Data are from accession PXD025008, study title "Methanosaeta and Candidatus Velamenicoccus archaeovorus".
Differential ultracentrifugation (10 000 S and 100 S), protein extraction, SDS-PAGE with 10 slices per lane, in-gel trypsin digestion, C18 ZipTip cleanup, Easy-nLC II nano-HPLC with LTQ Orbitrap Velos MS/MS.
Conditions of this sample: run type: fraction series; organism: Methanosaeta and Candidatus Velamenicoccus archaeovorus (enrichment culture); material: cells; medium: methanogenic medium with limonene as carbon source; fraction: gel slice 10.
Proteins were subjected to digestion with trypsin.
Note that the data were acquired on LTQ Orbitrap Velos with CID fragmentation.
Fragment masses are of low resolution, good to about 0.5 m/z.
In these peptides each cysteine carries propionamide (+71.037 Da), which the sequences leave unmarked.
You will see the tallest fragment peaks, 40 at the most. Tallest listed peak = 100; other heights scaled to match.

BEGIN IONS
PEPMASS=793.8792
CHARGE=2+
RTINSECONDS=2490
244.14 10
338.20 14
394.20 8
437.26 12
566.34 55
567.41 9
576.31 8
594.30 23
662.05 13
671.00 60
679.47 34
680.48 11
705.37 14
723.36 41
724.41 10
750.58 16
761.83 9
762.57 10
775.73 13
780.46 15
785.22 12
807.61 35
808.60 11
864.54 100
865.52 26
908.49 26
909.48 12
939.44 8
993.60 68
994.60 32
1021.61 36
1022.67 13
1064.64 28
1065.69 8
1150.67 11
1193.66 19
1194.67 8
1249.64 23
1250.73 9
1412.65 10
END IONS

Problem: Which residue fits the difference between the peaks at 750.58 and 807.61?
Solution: Between the peaks lies a gap of 57.03, matching glycine (G), for which the residue mass is 57.02.

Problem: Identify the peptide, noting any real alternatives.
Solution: FVM(ox)EAEGGAIEVYR
Posterior probability: 0.99

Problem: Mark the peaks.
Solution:
338.20,y2
394.20,b3
437.26,y3
566.34,y4
567.41,y4 M+1
576.31,b5-18
594.30,b5
662.05,y12-18^2+
671.00,y12^2+
679.47,y5
680.48,y5 M+1
705.37,b6-18
723.36,b6
724.41,b6 M+1
750.58,y6
780.46,b7
785.22,precursor-18^2+
807.61,y7
808.60,y7 M+1
864.54,y8
865.52,y8 M+1
908.49,b9
909.48,b9 M+1
993.60,y9
994.60,y9 M+1
1021.61,b10
1022.67,b10 M+1
1064.64,y10
1065.69,y10 M+1
1150.67,b11
1193.66,y11
1194.67,y11 M+1
1249.64,b12
1250.73,b12 M+1
1412.65,b13

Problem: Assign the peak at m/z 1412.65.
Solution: At m/z 1412.65: b13, corresponding to the first 13 residues (FVMEAEGGAIEVY), charge 1+.